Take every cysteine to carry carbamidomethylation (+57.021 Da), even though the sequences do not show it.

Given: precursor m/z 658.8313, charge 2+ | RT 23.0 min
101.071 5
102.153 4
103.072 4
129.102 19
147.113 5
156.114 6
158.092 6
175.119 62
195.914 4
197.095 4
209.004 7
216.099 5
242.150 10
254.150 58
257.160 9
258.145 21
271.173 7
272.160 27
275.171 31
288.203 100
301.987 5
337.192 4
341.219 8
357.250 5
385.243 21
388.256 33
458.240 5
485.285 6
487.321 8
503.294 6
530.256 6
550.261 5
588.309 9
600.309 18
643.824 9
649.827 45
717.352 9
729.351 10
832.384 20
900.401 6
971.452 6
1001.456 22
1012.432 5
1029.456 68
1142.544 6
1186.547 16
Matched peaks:
m/z 175.119: y1
m/z 288.203: y2
m/z 588.309: y5
m/z 717.352: y6
m/z 832.384: y7
m/z 485.285: b4
m/z 600.309: b5
m/z 729.351: b6
m/z 1029.456: b9
m/z 1142.544: b10
m/z 158.092: y1-NH3
m/z 271.173: y2-NH3
m/z 971.452: y8-NH3
m/z 550.261: y9-NH3²⁺
m/z 1186.547: y10-NH3
m/z 1012.432: b9-NH3
m/z 649.827: precursor-H2O²⁺
m/z 216.099: SQ internal
m/z 101.071: imm. Q
Match: ISQRDENGELR
Confidence: confident
Modifications: none
Share of listed intensity explained: 54%
Bonds covered: 5 of 10
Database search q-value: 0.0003
Protein: Protein phosphatase 1G (PPM1G, O15355)
Order not fixed by the main ion series: I1-R4, N7-E9

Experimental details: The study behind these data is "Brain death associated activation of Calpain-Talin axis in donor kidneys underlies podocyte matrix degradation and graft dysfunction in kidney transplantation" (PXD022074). The origin of the sample is Homo sapiens. Sample conditions: run type: fraction series; material: kidney cortex biopsy, pooled; fraction: gel slice 10. Digestion of the proteins employed trypsin. The instrument was Q Exactive HF.